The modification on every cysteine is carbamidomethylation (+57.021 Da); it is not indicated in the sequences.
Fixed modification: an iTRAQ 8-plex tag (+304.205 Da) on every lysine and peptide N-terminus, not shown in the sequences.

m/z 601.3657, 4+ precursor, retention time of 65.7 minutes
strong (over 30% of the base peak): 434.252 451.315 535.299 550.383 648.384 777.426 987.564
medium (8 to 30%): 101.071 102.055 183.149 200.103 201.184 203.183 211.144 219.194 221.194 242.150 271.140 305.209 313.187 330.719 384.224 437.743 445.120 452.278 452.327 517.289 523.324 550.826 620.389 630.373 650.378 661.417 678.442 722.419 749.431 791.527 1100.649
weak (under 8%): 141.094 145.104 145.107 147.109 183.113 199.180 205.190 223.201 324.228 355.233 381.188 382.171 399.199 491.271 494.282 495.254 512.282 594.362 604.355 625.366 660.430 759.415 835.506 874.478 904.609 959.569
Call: ETLEPLIQAAQLLQVK
P(correct): 0.99
Formula: C95[13C]14H188N26[15N]2O31
Precursor mass error: -2.9 ppm
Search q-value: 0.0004
Protein: Unconventional myosin-Va (Myo5a, Q9QYF3)
Residues whose order the peaks leave open: Q8-Q11
Labelled peaks:
imm Q: 101.071
imm E: 102.055
internal-PL-CO: 183.149
internal-QA: 200.103
internal-PL: 211.144
internal-IQ: 242.150
internal-QAA: 271.140
tag ion: 305.209
internal-IQA: 313.187
internal-PLI: 324.228
internal-LIQ: 355.233
internal-IQAA: 384.224
internal-QAAQ: 399.199
b(1): 434.252
y(1): 451.315
internal-PLIQ: 452.278
b(2)-H2O: 517.289
internal-PLIQA: 523.324
b(2): 535.299
y(2): 550.383
internal-PLIQAA: 594.362
a(3): 620.389
b(3)-H2O: 630.373
b(3): 648.384
y(3)-H2O: 660.430
y(3)-NH3: 661.417
y(3): 678.442
a(4): 749.431
b(4)-H2O: 759.415
b(4): 777.426
y(4): 791.527
b(5): 874.478
y(5): 904.609
a(6): 959.569
b(6): 987.564
b(7): 1100.649

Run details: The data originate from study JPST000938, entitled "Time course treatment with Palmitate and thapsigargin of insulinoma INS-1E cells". Source organism: Rattus rattus. The peptides result from digestion with trypsin. How were the spectra acquired? On LTQ Orbitrap Velos, using HCD.